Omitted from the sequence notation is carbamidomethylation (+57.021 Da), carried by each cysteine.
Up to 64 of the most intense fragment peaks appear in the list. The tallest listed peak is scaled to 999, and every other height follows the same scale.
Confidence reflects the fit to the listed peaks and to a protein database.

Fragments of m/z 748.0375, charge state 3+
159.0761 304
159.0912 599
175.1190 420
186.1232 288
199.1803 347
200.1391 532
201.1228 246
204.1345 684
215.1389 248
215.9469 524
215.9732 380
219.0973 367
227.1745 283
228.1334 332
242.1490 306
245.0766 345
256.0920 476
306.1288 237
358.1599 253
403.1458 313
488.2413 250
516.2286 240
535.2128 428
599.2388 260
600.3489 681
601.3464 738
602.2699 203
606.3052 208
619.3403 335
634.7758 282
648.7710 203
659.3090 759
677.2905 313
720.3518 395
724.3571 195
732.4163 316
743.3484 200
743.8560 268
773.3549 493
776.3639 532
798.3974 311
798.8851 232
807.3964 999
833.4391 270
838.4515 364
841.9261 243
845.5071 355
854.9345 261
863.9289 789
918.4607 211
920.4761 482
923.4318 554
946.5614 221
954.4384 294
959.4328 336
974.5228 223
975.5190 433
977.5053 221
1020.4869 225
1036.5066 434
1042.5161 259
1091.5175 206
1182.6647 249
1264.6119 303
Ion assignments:
| m/z | ion |
|---|---|
| 159.0761 | b2 |
| 186.1232 | y2-H2O |
| 201.1228 | y4-NH3++ |
| 204.1345 | y2 |
| 256.0920 | b3-H2O |
| 358.1599 | int(DEL) |
| 403.1458 | b4 |
| 516.2286 | b5 |
| 619.3403 | y6 |
| 720.3518 | y13-H2O++ |
| 798.3974 | y15-H2O++ |
| 798.8851 | y15-NH3++ |
| 807.3964 | y15++ |
| 845.5071 | y8 |
| 854.9345 | y16-H2O++ |
| 920.4761 | y17++ |
| 946.5614 | y9 |
| 1042.5161 | y19++ |
Proposed sequence: GTDELLGVMDQVTIINSTLGK and a calcium ion in place of two protons (+37.947 Da), position not fixed by the fragments [0.40]
Neutral mass: 2241.091 Da

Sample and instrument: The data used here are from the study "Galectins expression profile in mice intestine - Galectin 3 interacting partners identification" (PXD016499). Sample organism: Mus musculus. Experimental condition: strain: C57BL/6; material: jejunum enterocytes. The proteins underwent trypsin digestion. Fragmentation = HCD.